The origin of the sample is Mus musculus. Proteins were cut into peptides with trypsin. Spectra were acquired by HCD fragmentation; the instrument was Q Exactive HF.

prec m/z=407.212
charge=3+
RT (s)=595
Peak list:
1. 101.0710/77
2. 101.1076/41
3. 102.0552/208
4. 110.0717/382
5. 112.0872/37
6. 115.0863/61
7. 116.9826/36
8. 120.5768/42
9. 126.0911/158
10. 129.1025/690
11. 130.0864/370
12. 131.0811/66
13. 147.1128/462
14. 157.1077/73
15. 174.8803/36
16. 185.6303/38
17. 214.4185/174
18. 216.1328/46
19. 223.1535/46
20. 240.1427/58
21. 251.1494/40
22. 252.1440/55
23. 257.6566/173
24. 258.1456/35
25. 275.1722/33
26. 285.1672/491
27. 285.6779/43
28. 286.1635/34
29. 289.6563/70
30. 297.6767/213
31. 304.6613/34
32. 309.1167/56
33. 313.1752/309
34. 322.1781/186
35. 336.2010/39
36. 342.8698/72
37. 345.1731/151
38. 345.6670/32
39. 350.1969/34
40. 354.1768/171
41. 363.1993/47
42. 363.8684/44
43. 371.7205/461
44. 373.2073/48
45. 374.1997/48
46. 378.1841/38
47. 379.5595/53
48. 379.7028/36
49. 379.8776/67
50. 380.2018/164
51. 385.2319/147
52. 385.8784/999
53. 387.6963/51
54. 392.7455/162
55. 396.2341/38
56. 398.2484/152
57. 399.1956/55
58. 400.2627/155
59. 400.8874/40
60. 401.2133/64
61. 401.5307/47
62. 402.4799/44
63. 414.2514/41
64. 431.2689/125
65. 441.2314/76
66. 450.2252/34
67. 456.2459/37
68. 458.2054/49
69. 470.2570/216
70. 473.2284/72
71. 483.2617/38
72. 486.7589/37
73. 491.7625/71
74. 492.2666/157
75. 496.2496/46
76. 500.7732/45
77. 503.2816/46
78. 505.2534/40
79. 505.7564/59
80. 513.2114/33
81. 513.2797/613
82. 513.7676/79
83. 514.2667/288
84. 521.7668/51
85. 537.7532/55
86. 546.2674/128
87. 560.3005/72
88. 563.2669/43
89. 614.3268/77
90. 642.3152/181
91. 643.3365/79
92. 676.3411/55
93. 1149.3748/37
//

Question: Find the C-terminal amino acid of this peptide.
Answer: K = lysine.

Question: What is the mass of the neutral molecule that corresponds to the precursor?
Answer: By the relation M = (m/z − 1.00728) × 3, M is 1218.614 Da.

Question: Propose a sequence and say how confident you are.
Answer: RQLDEM[Oxidation]RQK - almost certain

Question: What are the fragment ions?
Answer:
147.11	y1
275.17	y2
431.27	y3
289.66	y4²⁺
354.18	y5²⁺
285.17	b2
398.25	b3
513.28	b4
642.32	b5
473.23	b7²⁺
129.10	y1-H2O
130.09	y1-NH3
258.15	y2-NH3
414.25	y3-NH3
257.66	y4-CH4SO²⁺
322.18	y5-CH4SO²⁺
345.17	y5-H2O²⁺
345.67	y5-NH3²⁺
496.25	b4-NH3
614.33	a5
385.88	precursor-CH4SO³⁺
401.21	precursor-H2O³⁺
401.53	precursor-NH3³⁺
101.07	immonium Q
101.11	immonium K
102.06	immonium E
112.09	immonium R-NH3